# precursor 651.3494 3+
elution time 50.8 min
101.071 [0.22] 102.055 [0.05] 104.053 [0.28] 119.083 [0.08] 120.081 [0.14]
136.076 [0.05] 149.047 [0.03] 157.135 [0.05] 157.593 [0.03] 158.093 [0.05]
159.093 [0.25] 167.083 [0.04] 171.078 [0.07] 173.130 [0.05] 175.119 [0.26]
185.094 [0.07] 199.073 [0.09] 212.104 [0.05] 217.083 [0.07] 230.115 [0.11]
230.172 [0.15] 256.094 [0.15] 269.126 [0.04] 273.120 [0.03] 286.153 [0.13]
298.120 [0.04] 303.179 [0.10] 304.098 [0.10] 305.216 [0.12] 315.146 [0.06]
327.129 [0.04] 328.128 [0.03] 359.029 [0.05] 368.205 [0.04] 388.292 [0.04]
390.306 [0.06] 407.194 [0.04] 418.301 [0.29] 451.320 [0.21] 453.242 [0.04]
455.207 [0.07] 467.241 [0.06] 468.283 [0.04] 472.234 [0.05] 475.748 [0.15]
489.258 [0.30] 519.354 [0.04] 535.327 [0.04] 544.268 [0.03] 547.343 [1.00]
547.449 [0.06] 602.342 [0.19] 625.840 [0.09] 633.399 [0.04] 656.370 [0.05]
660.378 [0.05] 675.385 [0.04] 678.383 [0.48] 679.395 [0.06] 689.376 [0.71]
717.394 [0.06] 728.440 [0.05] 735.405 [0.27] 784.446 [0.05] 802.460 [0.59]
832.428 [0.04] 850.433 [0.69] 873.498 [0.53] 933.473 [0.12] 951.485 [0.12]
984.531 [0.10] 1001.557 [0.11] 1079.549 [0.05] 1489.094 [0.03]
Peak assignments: 175.119 y1 +R | 303.179 y2 +Q | 489.258 y3 +W | 602.342 y4 +L | 689.376 y5 +S | 802.460 y6 +L | 873.498 y7 +A | 1001.557 y8 +Q | 418.301 b1 +[+304.2071]-L | 547.343 b2 +E | 678.383 b3 +M | 735.405 b4 +G | 850.433 b5 +D | 951.485 b6 +T | 1079.549 b7 +Q | 158.093 y1-NH3 | 286.153 y2-NH3 | 472.234 y3-NH3 | 784.446 y6-H2O | 984.531 y8-NH3 | 660.378 b3-H2O | 717.394 b4-H2O | 832.428 b5-H2O | 933.473 b6-H2O | 390.306 a1 | 199.073 int(DT-H2O) | 212.104 int(TQ-H2O) | 217.083 int(DT) | 230.115 int(TQ) | 304.098 int(MGD) | 315.146 int(WQ) | 101.071 immonium Q | 102.055 immonium E | 104.053 immonium M | 159.093 immonium W | 305.216 tag ion
Candidate sequences:
1) [+304.2071]-LEMGDTQALSLWQR: 99%
Monoisotopic mass: 1951.0158 Da; Backbone bonds with an ion: 13 of 13; From protein: Probable arginine--tRNA ligase, mitochondrial (Rars2, Q3U186); Position in protein: 230-243; Precursor neutral mass: 1951.026 Da; Order not fixed by the main ion series: none

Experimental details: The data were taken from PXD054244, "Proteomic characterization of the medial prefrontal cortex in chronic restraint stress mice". The sample analysed here came from Mus musculus. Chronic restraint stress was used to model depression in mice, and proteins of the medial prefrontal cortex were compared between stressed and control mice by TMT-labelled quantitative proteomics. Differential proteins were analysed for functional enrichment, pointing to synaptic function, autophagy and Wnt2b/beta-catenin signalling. Experimental condition: material: medial prefrontal cortex. enzyme=trypsin. Recorded on Orbitrap Fusion Lumos.